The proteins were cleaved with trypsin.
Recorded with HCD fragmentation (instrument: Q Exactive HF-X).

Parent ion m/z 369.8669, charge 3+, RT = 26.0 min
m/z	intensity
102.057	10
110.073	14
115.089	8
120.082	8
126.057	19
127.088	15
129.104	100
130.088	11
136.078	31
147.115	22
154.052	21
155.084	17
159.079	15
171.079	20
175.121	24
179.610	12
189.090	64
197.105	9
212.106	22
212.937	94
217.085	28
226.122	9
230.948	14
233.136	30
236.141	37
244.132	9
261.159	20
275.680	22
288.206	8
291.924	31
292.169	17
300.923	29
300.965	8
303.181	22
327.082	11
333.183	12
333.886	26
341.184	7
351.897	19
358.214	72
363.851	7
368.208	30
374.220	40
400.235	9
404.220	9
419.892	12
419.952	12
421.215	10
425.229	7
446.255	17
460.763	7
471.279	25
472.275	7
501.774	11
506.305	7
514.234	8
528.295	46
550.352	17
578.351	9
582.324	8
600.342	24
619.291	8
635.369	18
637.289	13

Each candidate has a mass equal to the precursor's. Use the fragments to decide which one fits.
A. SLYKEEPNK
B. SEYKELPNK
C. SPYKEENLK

B, peptide SEYKELPNK. Ion matches (b and y): 5 for A, 8 for B and 1 for C.

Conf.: 99%
Peaks accounted for:
147.115 → y1+
261.159 → y2+
358.214 → y3+
179.610 → y3++
600.342 → y5+
446.255 → y7++
217.085 → b2+
637.289 → b5+
129.104 → y1-H2O+
130.088 → y1-NH3+
244.132 → y2-NH3+
341.184 → y3-NH3+
501.774 → y8-H2O++
189.090 → a2+
421.215 → internal-EYK
102.057 → immonium E
136.078 → immonium Y